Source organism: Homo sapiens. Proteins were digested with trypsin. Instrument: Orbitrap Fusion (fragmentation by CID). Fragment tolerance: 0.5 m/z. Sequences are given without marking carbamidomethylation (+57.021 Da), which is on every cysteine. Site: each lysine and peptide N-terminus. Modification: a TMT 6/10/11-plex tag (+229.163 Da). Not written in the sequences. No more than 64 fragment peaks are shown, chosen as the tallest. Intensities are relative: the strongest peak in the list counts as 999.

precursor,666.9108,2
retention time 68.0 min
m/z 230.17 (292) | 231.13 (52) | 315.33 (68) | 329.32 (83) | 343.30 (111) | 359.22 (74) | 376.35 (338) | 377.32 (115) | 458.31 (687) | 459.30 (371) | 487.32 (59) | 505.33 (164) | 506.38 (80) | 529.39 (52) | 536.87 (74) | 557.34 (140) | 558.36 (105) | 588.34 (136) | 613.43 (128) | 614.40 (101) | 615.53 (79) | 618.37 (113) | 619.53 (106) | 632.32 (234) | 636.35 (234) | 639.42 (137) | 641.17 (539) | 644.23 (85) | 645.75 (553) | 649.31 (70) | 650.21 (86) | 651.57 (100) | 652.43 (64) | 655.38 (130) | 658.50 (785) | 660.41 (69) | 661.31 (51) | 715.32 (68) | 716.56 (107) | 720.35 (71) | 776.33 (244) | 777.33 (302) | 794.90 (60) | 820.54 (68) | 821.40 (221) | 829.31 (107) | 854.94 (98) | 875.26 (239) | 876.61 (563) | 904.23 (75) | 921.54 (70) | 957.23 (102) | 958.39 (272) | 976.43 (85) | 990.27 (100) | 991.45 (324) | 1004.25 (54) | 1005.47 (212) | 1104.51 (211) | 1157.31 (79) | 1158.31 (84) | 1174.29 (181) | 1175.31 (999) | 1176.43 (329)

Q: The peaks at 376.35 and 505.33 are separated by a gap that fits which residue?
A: Observed difference: 128.98. Matching residue: glutamate (E). Residue mass: 129.04.

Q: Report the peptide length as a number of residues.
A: 8 residues.

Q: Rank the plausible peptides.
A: LDVGTIEK 99%

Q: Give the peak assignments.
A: 376.35 = y1, 505.33 = y2, 618.37 = y3, 776.33 = y5, 343.30 = b1, 458.31 = b2, 557.34 = b3, 614.40 = b4, 715.32 = b5, 359.22 = y1-NH3, 487.32 = y2-H2O, 315.33 = a1, 529.39 = a3, 377.32 = y1 isotope